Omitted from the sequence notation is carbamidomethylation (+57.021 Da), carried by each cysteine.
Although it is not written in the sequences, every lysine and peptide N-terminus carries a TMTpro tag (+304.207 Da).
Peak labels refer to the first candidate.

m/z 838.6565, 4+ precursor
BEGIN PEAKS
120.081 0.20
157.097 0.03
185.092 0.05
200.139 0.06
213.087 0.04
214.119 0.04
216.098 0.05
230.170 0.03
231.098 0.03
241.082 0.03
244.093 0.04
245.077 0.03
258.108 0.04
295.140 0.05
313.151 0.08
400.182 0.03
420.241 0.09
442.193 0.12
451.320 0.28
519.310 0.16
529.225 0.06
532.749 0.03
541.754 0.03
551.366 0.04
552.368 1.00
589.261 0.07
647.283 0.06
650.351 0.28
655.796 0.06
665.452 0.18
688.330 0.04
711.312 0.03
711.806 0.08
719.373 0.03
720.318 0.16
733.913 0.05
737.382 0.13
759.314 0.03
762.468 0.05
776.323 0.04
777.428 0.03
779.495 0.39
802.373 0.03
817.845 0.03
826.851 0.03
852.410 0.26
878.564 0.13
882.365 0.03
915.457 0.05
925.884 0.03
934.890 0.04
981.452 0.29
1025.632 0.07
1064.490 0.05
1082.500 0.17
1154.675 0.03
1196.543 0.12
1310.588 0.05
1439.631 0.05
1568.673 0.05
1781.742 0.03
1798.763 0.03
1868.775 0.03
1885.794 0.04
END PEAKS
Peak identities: y1 at 451.320, y2 at 552.368, y3 at 665.452, y4 at 779.495, y5 at 878.564, y6 at 1025.632, y7 at 1154.675, y10²⁺ at 733.913, y11²⁺ at 777.428, b1 at 420.241, b2 at 519.310, b3 at 650.351, b4 at 737.382, b5 at 852.410, b6 at 981.452, b7 at 1082.500, b8 at 1196.543, b9 at 1310.588, b10 at 1439.631, b11 at 1568.673, b13 at 1798.763, b14 at 1885.794, y4-NH3 at 762.468, b4-H2O at 719.373, b7-H2O at 1064.490, b13-NH3 at 1781.742, b14-NH3 at 1868.775, internal SP-CO at 157.097, internal SP at 185.092, internal ET-H2O at 213.087, internal VN at 214.119, internal TN at 216.098, internal ET at 231.098, internal NE at 244.093, internal DE at 245.077, internal QE at 258.108, internal PSQ-H2O at 295.140, internal PSQ at 313.151, internal SPSQ at 400.182, internal PSQE at 442.193, internal PSQEF at 589.261, internal PSQEFV at 688.330, Imm-F at 120.081
Assignment: DVMSDETNNEETESPSQEFVNITK (confident, 99%)
Mods: only the fixed ones | Chemical formula: C128[13C]14H225N31[15N]4O55S | Theoretical neutral mass: 3350.5957 Da | Explained intensity: 84% | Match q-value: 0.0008 | From protein: Microtubule-associated protein 1B (Map1b, P14873) | Protein's organism: Mus musculus

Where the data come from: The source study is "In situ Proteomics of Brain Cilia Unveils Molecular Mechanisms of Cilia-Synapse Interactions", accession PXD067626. The sample was prepared from Mus musculus. Sample conditions: extract: streptavidin-enriched biotinylated proteins; fraction: fraction 3. Peptides were produced with trypsin as the protease. Fragmentation was carried out by HCD.